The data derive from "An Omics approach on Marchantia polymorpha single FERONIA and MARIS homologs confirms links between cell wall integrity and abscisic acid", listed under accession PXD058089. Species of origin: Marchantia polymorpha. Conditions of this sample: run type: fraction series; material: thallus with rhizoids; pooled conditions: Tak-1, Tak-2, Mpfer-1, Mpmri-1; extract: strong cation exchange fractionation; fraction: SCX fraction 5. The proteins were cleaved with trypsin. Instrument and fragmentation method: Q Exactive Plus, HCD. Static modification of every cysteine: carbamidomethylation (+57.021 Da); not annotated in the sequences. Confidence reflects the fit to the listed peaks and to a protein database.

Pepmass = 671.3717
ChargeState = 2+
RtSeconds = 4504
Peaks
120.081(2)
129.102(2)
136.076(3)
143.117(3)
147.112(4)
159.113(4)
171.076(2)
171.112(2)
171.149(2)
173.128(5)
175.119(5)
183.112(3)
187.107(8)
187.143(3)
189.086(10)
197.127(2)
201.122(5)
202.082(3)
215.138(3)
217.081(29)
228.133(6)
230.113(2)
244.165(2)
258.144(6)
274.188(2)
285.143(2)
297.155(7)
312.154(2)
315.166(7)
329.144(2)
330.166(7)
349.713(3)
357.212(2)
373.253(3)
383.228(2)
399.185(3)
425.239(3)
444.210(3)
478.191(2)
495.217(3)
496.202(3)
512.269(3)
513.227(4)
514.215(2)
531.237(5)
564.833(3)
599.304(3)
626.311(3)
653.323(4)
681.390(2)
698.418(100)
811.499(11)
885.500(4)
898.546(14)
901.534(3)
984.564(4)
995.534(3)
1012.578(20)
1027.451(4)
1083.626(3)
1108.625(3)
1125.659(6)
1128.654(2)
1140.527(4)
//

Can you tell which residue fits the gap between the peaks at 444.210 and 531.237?
The gap equals 87.027 and corresponds to serine (S), which has a residue mass of 87.032.

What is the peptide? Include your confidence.
SELNSIPVEVVR
Conf.: 99%

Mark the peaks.
  175.119 y1
  274.188 y2
  373.253 y3
  698.418 y6
  349.713 y6 2+
  811.499 y7
  1012.578 y9
  1125.659 y10
  217.081 b2
  330.166 b3
  444.210 b4
  531.237 b5
  681.390 y6-NH3
  1108.625 y10-NH3
  312.154 b3-H2O
  513.227 b5-H2O
  514.215 b5-NH3
  626.311 b6-H2O
  189.086 a2
  173.128 internal SI-CO
  183.112 internal SI-H2O
  197.127 internal PV
  201.122 internal SI
  202.082 internal NS
  228.133 internal LN
  297.155 internal LNS-H2O
  315.166 internal LNS
  425.239 internal PVEV

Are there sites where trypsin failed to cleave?
Missed cleavages: none.

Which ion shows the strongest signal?
You are looking at y6 at m/z 698.418, which corresponds to the last 6 residues (PVEVVR), charge 1+.